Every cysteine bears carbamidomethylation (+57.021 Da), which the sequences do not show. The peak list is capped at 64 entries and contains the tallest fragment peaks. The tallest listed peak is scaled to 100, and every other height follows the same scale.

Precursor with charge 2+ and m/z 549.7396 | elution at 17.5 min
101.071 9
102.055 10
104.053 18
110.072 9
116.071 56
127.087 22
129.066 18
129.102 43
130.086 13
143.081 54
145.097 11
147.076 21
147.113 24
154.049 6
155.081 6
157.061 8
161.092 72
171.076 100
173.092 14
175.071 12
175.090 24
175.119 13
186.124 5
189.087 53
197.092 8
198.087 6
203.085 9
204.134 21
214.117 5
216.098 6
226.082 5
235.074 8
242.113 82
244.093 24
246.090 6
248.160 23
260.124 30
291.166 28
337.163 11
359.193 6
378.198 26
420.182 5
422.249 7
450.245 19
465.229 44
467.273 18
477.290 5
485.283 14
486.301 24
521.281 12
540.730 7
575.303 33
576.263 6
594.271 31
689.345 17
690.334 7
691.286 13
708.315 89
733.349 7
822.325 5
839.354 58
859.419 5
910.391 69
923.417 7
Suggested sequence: STAMNESSSGK
Estimated confidence: 99%
Modified residues: none | Elemental formula: C41H71N13O20S | Monoisotopic mass: 1097.4659 Da | Precursor error: -1.1 ppm | Explained intensity: 70% | Order taken from the database: S1-T2
Ions assigned:
m/z 102.06: Imm-E
m/z 104.05: Imm-M
m/z 129.10: y1-18
m/z 130.09: y1-17
m/z 145.10: int(TA-28)
m/z 147.08: int(SS-28)
m/z 147.11: y1
m/z 155.08: int(TA-18)
m/z 157.06: int(SS-18)
m/z 161.09: a2
m/z 171.08: b2-18
m/z 173.09: int(TA)
m/z 175.07: int(SS)
m/z 175.09: int(AM-28)
m/z 186.12: y2-18
m/z 189.09: b2
m/z 203.09: int(AM)
m/z 204.13: y2
m/z 216.10: int(NE-28)
m/z 226.08: int(NE-18)
m/z 242.11: b3-18
m/z 244.09: int(NE)
m/z 246.09: int(MN)
m/z 260.12: b3
m/z 291.17: y3
m/z 378.20: y4
m/z 420.18: y8^2
m/z 465.23: y5
m/z 540.73: parent-18^2
m/z 576.26: y6-18
m/z 594.27: y6
m/z 691.29: y7-17
m/z 708.32: y7
m/z 822.33: y8-17
m/z 839.35: y8
m/z 910.39: y9

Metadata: Sample species: Homo sapiens. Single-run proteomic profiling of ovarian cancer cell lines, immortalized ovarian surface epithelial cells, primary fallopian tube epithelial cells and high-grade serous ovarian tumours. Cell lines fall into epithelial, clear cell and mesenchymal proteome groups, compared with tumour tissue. The protease here was trypsin. Tandem mass spectra were obtained by HCD.